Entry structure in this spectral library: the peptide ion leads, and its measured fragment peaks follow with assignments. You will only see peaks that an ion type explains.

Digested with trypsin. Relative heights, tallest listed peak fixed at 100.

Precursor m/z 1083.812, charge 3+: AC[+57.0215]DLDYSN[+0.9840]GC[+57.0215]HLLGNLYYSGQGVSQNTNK
- 232.0750;43 b_2
- 244.1295;5 y_2-17
- 251.1021;11 internal-YS
- 261.1555;16 y_2
- 276.0646;27 internal-C[+57.0215]D
- 285.1557;16 internal-LGN
- 347.1020;100 b_3
- 362.2025;19 y_3
- 389.1473;11 internal-C[+57.0215]DL
- 432.1912;12 a_4
- 459.2201;6 y_4-17
- 460.1838;6 b_4
- 476.2467;31 y_4
- 504.1728;11 internal-C[+57.0215]DLD
- 557.1954;5 b_5-18
- 575.2147;32 b_5
- 587.2779;14 y_5-17
- 604.3030;14 y_5
- 674.3182;10 y_6-17
- 691.3364;81 y_6
- 738.2778;15 b_6
- 790.4086;13 y_7
- 847.4301;73 y_8
- 958.4614;11 y_9-17
- 975.4813;10 y_9
- 1015.4884;6 y_10-17
- 1032.5089;55 y_10
- 1119.5403;80 y_11
- 1265.5862;11 y_12-17
- 1282.6012;71 y_12
- 1407.5270;6 b_12
- 1408.5254;9 b_12 13C
- 1428.6357;5 y_13-17
- 1445.6598;31 y_13
- 1520.6134;12 b_13
- 1577.6572;20 b_14
- 1578.6381;14 b_14 13C
- 1729.8109;21 y_16
- 1804.7522;5 b_16
- 1967.8308;6 b_17
Confidence: 90%

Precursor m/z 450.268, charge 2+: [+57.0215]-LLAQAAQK
- 84.0820;5 Imm-K-17
- 101.0728;5 Imm-Q
- 143.1164;65 a_1
- 200.1053;12 internal-AQ
- 256.1998;100 a_2
- 257.1605;7 y_2-18
- 258.1458;10 y_2-17
- 271.1371;20 internal-AQA
- 275.1668;10 y_2
- 284.1950;17 b_2
- 342.1783;5 internal-AQAA
- 346.2019;15 y_3
- 355.2285;7 b_3
- 384.2269;5 internal-LAQA
- 417.2430;12 y_4
- 528.2787;7 y_5-17
- 545.3009;10 y_5
- 546.3129;7 y_5 13C
- 616.3373;90 y_6
- 617.3326;27 y_6 13C
- 712.3965;7 y_7-17
- 729.4222;34 y_7
Confidence: 85%